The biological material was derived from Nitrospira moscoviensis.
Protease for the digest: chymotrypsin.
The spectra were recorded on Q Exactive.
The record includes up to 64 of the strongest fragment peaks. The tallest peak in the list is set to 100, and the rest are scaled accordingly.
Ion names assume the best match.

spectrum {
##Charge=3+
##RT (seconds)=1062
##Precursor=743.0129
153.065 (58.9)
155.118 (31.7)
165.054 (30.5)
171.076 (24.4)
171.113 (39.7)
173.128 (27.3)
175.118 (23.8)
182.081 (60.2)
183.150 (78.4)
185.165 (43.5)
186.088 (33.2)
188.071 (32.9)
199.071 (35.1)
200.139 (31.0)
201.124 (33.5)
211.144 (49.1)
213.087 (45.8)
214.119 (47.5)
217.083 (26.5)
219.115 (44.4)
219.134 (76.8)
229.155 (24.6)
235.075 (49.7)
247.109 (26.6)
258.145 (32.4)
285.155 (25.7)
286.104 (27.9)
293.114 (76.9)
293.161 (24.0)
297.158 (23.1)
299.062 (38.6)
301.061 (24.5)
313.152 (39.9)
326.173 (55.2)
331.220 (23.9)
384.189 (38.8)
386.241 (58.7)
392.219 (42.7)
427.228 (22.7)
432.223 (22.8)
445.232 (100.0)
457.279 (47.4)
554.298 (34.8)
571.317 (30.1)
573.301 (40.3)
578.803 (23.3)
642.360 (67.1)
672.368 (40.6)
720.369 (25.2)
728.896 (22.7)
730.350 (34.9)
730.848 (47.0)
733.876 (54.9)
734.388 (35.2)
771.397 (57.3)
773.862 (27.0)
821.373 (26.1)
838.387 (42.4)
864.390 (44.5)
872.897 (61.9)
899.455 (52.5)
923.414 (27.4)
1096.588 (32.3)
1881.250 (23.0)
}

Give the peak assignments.
219.13: y2; 386.24: b4; 457.28: b5; 571.32: b6; 642.36: b7; 771.40: b8; 899.46: b9; 578.80: b11^2; 730.35: b14^2; 773.86: b15^2; 838.39: b16^2; 201.12: y2-H2O; 554.30: b6-NH3; 872.90: b17-H2O^2; 258.15: int SAV; 285.16: int VAN; 730.85: b14^2 M+1

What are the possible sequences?
* KSAVANAEQKEMGDSESM(ox)VIS: firm, 99%

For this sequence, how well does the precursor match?
Expected m/z 743.0121; deviation +1.1 ppm.

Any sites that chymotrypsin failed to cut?
No missed sites.

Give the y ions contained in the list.
y2.